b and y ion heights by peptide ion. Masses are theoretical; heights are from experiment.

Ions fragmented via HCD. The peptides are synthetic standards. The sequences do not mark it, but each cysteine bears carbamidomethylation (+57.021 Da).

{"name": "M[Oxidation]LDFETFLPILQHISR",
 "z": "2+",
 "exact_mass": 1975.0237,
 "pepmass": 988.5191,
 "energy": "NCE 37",
 "peaks": [[1715.911, 3, "y14"], [1600.885, 6, "y13"], [1453.816, 9, "y12"], [1324.774, 23, "y11"], [1223.726, 19, "y10"], [1076.657, 23, "y9"], [963.573, 100, "y8"], [900.381, 1, "b7"], [866.521, 4, "y7"], [753.437, 9, "y6"], [753.312, 2, "b6"], [652.265, 3, "b5"], [640.353, 9, "y5"], [538.832, 1, "y9^2"], [523.222, 8, "b4"], [512.294, 13, "y4"], [482.290, 3, "y8^2"], [376.154, 38, "b3"], [375.235, 6, "y3"], [262.151, 7, "y2"], [261.127, 40, "b2"], [175.119, 5, "y1"]]}

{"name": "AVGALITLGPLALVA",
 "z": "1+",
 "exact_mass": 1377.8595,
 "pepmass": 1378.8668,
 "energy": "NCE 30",
 "peaks": [[1289.819, 1, "b14"], [1190.751, 4, "b13"], [1077.667, 10, "b12"], [1006.630, 7, "b11"], [967.619, 1, "y10"], [893.545, 5, "b10"], [854.535, 2, "y9"], [796.493, 15, "b9"], [753.487, 4, "y8"], [739.471, 14, "b8"], [640.403, 23, "y7"], [626.387, 45, "b7"], [583.381, 27, "y6"], [525.340, 48, "b6"], [486.329, 1, "y5"], [412.255, 100, "b5"], [373.245, 4, "y4"], [302.207, 2, "y3"], [299.171, 46, "b4"], [228.134, 20, "b3"], [189.123, 6, "y2"], [171.113, 4, "b2"]]}

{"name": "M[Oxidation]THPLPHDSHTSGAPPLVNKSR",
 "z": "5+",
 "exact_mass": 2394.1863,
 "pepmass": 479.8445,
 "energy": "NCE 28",
 "peaks": [[910.547, 6, "y8"], [896.925, 1, "b17^2"], [813.494, 12, "y7"], [743.331, 44, "b14^2"], [716.441, 6, "y6"], [707.812, 4, "b13^2"], [670.689, 3, "y19^3"], [613.846, 7, "y12^2"], [603.357, 32, "y5"], [600.643, 22, "y17^3"], [598.286, 3, "b17^3"], [596.286, 10, "b5"], [585.261, 7, "b10^2"], [568.292, 13, "y16^3"], [563.322, 19, "y11^2"], [560.591, 3, "b16^3"], [528.240, 19, "b15^3"], [522.606, 6, "y15^3"], [519.806, 19, "y10^2"], [516.732, 3, "b9^2"], [504.289, 70, "y4"], [495.889, 83, "b14^3"], [491.296, 3, "y9^2"], [484.264, 6, "y14^3"], [472.210, 12, "b13^3"], [455.777, 100, "y8^2"], [424.193, 7, "b11^3"], [415.703, 2, "b7^2"], [409.567, 3, "y12^3"], [407.251, 10, "y7^2"], [390.510, 4, "b10^3"], [390.246, 15, "y3"], [386.149, 9, "b3"], [304.187, 5, "y8^3"], [302.182, 12, "y5^2"], [298.647, 2, "b5^2"], [262.151, 13, "y2"], [252.648, 17, "y4^2"], [249.090, 5, "b2"], [195.627, 1, "y3^2"], [175.119, 4, "y1"]]}

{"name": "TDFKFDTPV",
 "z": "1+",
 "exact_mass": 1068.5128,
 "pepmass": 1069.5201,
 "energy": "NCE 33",
 "peaks": [[855.388, 35, "b7"], [754.341, 64, "b6"], [706.377, 13, "y6"], [639.314, 100, "b5"], [492.245, 57, "b4"], [364.150, 58, "b3"], [316.187, 11, "y3"], [217.082, 59, "b2"], [215.139, 40, "y2"]]}

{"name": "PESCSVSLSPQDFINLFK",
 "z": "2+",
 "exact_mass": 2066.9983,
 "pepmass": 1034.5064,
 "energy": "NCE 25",
 "peaks": [[1841.910, 5, "y16"], [1774.832, 4, "b16"], [1594.848, 11, "y14"], [1547.705, 7, "b14"], [1507.816, 9, "y13"], [1408.747, 75, "y12"], [1321.715, 22, "y11"], [1287.552, 5, "b12"], [1208.631, 100, "y10"], [1121.599, 98, "y9"], [947.414, 30, "b9"], [921.459, 10, "y16^2"], [896.488, 5, "y7"], [860.382, 25, "b8"], [781.461, 16, "y6"], [747.298, 13, "b7"], [660.266, 33, "b6"], [634.392, 5, "y5"], [561.197, 14, "b5"], [521.308, 24, "y4"], [474.165, 14, "b4"], [407.265, 6, "y3"], [314.135, 13, "b3"], [294.181, 15, "y2"], [227.103, 11, "b2"], [147.113, 7, "y1"]]}

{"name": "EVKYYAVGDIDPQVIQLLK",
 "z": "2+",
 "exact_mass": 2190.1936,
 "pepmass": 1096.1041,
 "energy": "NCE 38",
 "peaks": [[1508.868, 6, "y14"], [1437.831, 3, "y13"], [1338.763, 17, "y12"], [1281.741, 7, "y11"], [1253.605, 14, "b11"], [1166.714, 7, "y10"], [1053.630, 10, "y9"], [1025.494, 11, "b9"], [966.509, 9, "b17^2"], [938.603, 100, "y8"], [910.467, 5, "b8"], [853.445, 9, "b7"], [754.377, 14, "b6"], [739.862, 5, "b13^2"], [713.492, 14, "y6"], [683.340, 18, "b5"], [614.424, 42, "y5"], [520.277, 64, "b4"], [501.340, 35, "y4"], [373.281, 19, "y3"], [357.213, 19, "b3"], [260.197, 23, "y2"], [229.118, 12, "b2"], [147.113, 18, "y1"]]}

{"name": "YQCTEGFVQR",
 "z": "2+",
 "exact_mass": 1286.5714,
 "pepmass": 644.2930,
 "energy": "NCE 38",
 "peaks": [[1124.515, 3, "y9"], [996.457, 100, "y8"], [836.426, 48, "y7"], [735.378, 34, "y6"], [606.336, 76, "y5"], [549.314, 10, "y4"], [498.732, 1, "y8^2"], [452.160, 6, "b3"], [402.246, 18, "y3"], [368.193, 4, "y6^2"], [303.178, 19, "y2"], [292.129, 48, "b2"], [175.119, 38, "y1"]]}